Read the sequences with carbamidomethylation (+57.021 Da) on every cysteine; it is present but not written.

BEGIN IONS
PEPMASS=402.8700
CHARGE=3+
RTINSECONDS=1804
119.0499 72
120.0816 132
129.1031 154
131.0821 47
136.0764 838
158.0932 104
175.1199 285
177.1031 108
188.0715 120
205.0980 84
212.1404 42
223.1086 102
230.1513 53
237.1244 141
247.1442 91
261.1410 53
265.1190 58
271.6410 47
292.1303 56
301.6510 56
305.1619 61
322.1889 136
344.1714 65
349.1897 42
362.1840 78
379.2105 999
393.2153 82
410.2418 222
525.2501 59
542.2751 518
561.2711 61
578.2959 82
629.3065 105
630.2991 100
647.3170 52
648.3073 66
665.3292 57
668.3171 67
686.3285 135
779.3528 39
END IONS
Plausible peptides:
* KTYQGSYGFR (prob. 99%)
Modifications: none
Precursor mass error: +4.3 ppm
Species: Homo sapiens
Annotated peaks: Imm-F 120.0816, Imm-Y 136.0764, y1-NH3+ 158.0932, y1+ 175.1199, int(GF-CO) 177.1031, int(GF) 205.0980, b2-H2O+ 212.1404, b2+ 230.1513, int(TY-CO) 237.1244, b4++ 261.1410, int(TY) 265.1190, y4++ 271.6410, int(YQ) 292.1303, y2-NH3+ 305.1619, y2+ 322.1889, y3-NH3+ 362.1840, y3+ 379.2105, b3+ 393.2153, y4-NH3+ 525.2501, y4+ 542.2751, b5-NH3+ 561.2711, b5+ 578.2959, y5+ 629.3065, b6-H2O+ 647.3170, b6-NH3+ 648.3073, b6+ 665.3292, y6-H2O+ 668.3171, y6+ 686.3285

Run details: Organism: Homo sapiens. The spectra were recorded with HCD fragmentation.